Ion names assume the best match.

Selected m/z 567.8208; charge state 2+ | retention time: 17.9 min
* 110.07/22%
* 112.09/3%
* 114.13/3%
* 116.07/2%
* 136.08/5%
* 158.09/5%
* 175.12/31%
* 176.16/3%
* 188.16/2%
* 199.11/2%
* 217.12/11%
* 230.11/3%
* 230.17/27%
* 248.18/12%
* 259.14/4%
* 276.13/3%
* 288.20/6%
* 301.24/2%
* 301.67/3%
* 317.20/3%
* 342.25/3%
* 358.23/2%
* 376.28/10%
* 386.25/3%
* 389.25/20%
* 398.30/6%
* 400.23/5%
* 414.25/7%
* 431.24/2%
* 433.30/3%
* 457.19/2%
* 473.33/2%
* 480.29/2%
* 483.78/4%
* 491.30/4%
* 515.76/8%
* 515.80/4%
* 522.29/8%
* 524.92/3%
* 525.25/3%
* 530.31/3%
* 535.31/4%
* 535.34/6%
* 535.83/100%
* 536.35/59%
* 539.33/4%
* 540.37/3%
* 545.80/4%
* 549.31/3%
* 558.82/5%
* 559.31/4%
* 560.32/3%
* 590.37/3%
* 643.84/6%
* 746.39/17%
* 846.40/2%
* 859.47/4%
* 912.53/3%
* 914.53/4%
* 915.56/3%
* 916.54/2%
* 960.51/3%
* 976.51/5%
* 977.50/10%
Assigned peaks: 112.09 [R-NH3 immonium]; 158.09 [y1-NH3+]; 175.12 [y1+]; 230.17 [intact tag]; 259.14 [y2-NH3+]; 317.20 [b1+]; 389.25 [y3+]; 431.24 [b2+]; 530.31 [b3+]; 558.82 [p-H2O++]; 559.31 [p-NH3++]; 746.39 [b5+]; 859.47 [b6+]; 960.51 [b7+]
First choice: (tmt)-SNVTDLTR (98%)
PTMs: a TMT 6/10/11-plex tag on the N-terminus
Elemental formula: C44[13C]4H84N13[15N]O17
Precursor error: +2.4 ppm

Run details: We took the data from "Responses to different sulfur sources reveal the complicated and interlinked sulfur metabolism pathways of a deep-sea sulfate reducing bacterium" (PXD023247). Organism(s): Oceanidesulfovibrio marinus. Sample conditions: run type: fraction series; strain: CS1; material: cells. Digestion was done with trypsin. The spectra come from Q Exactive Plus, and fragmentation was by HCD.